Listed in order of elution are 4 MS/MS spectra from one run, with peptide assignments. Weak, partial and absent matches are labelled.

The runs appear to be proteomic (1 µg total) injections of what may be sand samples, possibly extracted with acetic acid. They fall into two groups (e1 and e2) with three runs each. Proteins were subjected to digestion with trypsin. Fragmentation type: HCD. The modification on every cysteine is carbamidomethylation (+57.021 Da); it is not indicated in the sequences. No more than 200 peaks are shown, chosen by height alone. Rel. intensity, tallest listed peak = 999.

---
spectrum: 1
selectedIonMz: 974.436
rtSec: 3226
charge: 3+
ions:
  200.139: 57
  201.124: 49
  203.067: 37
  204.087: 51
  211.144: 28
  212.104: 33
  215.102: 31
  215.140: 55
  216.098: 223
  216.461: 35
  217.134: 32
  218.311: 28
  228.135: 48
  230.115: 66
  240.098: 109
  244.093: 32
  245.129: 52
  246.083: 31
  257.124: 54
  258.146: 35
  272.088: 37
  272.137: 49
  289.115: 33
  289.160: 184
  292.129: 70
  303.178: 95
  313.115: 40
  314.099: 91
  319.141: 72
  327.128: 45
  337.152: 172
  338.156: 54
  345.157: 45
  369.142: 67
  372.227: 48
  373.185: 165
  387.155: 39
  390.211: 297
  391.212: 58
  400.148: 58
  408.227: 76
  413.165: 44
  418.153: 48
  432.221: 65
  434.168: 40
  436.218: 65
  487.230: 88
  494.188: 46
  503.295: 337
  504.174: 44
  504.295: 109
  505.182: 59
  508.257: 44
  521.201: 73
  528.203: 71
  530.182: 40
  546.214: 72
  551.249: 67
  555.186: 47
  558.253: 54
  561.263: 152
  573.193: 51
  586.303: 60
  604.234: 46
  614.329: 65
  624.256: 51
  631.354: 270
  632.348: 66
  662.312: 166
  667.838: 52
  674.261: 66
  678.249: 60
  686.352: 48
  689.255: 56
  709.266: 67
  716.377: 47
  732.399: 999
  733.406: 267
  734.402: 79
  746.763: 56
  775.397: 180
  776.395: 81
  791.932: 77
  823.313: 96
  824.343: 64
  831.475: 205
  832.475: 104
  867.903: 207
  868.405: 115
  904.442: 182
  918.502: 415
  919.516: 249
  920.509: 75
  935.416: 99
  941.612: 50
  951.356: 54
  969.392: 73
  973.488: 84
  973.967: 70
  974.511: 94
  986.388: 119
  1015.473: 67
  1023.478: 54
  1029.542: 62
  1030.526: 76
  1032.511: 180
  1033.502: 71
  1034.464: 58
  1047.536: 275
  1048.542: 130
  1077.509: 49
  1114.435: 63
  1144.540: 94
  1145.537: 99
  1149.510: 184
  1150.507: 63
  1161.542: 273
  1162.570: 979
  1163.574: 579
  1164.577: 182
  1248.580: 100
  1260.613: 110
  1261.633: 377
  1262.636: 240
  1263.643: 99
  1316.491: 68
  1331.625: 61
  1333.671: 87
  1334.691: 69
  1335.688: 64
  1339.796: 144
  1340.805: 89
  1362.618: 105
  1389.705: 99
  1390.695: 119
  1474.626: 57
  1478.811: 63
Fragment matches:
200.139  int QV-CO
201.124  int VT
203.067  int DS
212.104  int TQ-H2O
215.102  int VD
215.140  int LT
216.098  int SQ
228.135  int QV
230.115  int TQ
257.124  int QQ
272.137  y2-NH3
289.160  y2
292.129  int QY
319.141  b3
373.185  y3-NH3
390.211  y3
391.212  y3 M+1
434.168  b4
494.188  int YQSD
503.295  y4
504.174  b5-NH3
504.295  y4 M+1
505.182  b5-NH3 M+1
521.201  b5
614.329  y5-NH3
631.354  y5
678.249  b7-NH3
686.352  y12-H2O^2+
732.399  y6
733.406  y6 M+1
823.313  b8
831.475  y7
832.475  y7 M+1
918.502  y8
986.388  b9
1029.542  y9-H2O
1030.526  y9-NH3
1047.536  y9
1048.542  y9 M+1
1114.435  b10
1144.540  y10-H2O
1145.537  y10-NH3
1162.570  y10
1163.574  y10 M+1
1164.577  y10 M+2
1261.633  y11
1262.636  y11 M+1
1263.643  y11 M+2
1316.491  b12
1389.705  y12
First choice: GNFDSSSQYQSDSQQVDESVTQLTNR as its M+1 isotope
Reliability: almost certain, 98%

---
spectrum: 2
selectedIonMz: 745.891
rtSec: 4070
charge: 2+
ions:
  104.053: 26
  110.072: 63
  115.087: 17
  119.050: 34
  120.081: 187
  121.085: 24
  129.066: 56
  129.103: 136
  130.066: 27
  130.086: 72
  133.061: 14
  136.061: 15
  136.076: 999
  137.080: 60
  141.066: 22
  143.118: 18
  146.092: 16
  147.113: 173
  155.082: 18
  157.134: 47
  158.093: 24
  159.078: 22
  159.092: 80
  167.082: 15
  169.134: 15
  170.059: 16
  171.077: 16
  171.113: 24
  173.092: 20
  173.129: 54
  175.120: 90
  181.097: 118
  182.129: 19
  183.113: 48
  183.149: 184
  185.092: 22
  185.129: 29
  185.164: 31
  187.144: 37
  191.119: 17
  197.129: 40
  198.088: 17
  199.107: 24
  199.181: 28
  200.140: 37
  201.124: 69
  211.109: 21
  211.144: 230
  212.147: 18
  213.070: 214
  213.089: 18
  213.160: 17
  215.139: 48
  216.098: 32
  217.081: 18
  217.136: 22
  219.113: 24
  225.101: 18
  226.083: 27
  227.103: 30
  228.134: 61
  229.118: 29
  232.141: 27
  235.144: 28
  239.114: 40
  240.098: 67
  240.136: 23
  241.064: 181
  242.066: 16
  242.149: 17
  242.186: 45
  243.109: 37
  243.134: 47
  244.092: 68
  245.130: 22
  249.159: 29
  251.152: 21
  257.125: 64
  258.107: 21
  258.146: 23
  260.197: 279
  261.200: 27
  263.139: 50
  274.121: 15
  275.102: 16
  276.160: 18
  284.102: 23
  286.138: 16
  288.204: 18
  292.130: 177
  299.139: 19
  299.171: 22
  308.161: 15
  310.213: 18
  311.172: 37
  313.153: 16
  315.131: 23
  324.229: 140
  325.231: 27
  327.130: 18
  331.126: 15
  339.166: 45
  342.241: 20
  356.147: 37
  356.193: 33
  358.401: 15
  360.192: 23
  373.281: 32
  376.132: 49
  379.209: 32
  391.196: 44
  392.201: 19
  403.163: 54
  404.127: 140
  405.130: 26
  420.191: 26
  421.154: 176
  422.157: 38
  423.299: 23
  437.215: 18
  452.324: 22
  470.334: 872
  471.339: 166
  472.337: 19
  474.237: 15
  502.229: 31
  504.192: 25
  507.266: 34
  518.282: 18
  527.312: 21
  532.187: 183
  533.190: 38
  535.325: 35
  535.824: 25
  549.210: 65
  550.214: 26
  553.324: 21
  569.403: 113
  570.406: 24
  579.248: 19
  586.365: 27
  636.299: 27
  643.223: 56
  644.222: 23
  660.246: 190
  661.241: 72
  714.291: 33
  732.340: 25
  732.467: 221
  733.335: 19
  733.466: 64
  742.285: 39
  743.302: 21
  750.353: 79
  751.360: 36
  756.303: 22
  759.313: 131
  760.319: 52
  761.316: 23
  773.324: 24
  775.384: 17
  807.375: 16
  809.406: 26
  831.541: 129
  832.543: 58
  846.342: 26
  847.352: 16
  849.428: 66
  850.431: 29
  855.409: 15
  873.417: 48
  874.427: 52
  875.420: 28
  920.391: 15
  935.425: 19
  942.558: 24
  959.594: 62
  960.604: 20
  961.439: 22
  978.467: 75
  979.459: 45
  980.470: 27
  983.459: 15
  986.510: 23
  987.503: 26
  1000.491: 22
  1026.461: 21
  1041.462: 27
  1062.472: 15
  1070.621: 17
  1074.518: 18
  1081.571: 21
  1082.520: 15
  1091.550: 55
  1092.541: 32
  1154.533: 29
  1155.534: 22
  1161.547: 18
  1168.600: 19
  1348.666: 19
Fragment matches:
129.103  y1-H2O
130.086  y1-NH3
136.076  imm Y
137.080  imm Y M+1
147.113  y1
169.134  int VP-CO
183.149  int PI-CO
197.129  int VP
200.140  int QV-CO
211.144  int PI
212.147  int PI M+1
228.134  int QV
235.144  int VY-CO
240.098  int Q(-nh3)Q
242.186  y2-H2O
260.197  y2
261.200  y2 M+1
263.139  int VY
275.102  int YQ(-nh3)
310.213  int VPI
324.229  int PIL
325.231  int PIL M+1
339.166  int Q(-nh3)QV
360.192  int YVP
373.281  y3
391.196  int QVY
392.201  int QVY M+1
403.163  int YQ(-nh3)Q
421.154  b3
422.157  b3 M+1
423.299  int VPIL
452.324  y4-H2O
470.334  y4
471.339  y4 M+1
472.337  y4 M+2
502.229  int YQ(-nh3)QV
504.192  a4
532.187  b4
533.190  b4 M+1
569.403  y5
570.406  y5 M+1
643.223  b5-NH3
644.222  b5-NH3 M+1
660.246  b5
732.467  y6
733.466  y6 M+1
742.285  b6-NH3
759.313  b6
760.319  b6 M+1
761.316  b6 M+2
831.541  y7
832.543  y7 M+1
959.594  y8
960.604  y8 M+1
1070.621  y9
First choice: CPYQ(-nh3)QVYVPILK
Reliability: more likely than not, 65%

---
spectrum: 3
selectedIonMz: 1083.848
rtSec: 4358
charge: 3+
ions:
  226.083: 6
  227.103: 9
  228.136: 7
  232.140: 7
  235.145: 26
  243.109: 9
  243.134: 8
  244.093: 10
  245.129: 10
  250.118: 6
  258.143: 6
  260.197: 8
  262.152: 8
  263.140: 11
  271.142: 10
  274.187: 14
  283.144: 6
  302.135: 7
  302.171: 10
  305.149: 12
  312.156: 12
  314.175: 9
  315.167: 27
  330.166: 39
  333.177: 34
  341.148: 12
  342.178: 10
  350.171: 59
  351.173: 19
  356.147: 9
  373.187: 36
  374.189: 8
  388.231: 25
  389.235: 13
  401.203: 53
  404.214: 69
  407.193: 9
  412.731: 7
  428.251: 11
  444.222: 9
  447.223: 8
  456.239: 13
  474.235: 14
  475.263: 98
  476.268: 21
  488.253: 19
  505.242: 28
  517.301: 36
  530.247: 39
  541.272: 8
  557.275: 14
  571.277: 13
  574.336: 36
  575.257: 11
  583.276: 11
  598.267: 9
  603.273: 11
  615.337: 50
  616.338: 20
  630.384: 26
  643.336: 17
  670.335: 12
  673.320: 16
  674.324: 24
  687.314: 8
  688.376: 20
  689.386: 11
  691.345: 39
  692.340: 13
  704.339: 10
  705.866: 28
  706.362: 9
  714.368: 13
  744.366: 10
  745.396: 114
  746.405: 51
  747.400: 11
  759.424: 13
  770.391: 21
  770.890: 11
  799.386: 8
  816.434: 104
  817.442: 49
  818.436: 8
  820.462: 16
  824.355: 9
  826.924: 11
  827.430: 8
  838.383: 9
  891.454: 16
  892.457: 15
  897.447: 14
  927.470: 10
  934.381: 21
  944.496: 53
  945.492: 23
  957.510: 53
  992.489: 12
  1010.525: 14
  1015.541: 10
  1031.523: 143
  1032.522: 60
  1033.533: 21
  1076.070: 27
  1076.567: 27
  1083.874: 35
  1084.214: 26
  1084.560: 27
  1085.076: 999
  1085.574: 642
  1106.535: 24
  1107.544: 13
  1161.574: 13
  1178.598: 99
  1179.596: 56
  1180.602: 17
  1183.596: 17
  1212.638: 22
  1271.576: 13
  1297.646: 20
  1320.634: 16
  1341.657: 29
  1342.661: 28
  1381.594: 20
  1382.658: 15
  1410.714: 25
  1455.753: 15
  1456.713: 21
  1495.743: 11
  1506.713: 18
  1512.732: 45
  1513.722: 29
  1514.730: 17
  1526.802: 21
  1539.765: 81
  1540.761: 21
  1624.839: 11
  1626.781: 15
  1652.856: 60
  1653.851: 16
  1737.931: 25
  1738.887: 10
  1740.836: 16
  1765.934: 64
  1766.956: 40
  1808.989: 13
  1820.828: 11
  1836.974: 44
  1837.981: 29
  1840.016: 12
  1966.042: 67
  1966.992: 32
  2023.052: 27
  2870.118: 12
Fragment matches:
243.109  int GNA
271.142  int VGN
274.187  y2
342.178  int VGNA
350.171  b3
351.173  b3 M+1
373.187  int PFQ
374.189  int PFQ M+1
388.231  y3
389.235  y3 M+1
444.222  int APFQ
474.235  int PFQT
475.263  y4
476.268  y4 M+1
488.253  b5-H2O
574.336  y5
603.273  b6-NH3
674.324  b7-NH3
688.376  y6
689.386  y6 M+1
691.345  b7
745.396  y7
746.405  y7 M+1
770.391  b8-H2O
816.434  y8
817.442  y8 M+1
927.470  y9-NH3
944.496  y9
945.492  y9 M+1
1031.523  y10
1032.522  y10 M+1
1033.533  y10 M+2
1161.574  y11-NH3
1178.598  y11
1179.596  y11 M+1
1180.602  y11 M+2
1271.576  y23-NH3^2+
1341.657  y12
1342.661  y12 M+1
1512.732  y14
1740.836  y16
First choice: SVYVGNAPFQTTEDDLGNYFSQAGNVSNVR
Reliability: almost certain, 99%

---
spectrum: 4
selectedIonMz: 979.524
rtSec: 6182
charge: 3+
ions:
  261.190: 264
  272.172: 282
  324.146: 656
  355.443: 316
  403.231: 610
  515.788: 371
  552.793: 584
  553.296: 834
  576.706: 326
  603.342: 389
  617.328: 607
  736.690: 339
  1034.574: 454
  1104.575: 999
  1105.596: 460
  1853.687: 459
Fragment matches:
324.146  b2
403.231  y4
552.793  b10^2+
553.296  b10^2+ M+1
617.328  y6
1104.575  b10
First choice: WHPLASDLLAVALSNSTIELWDVANAK as its M+2 isotope
Reliability: about even, 60%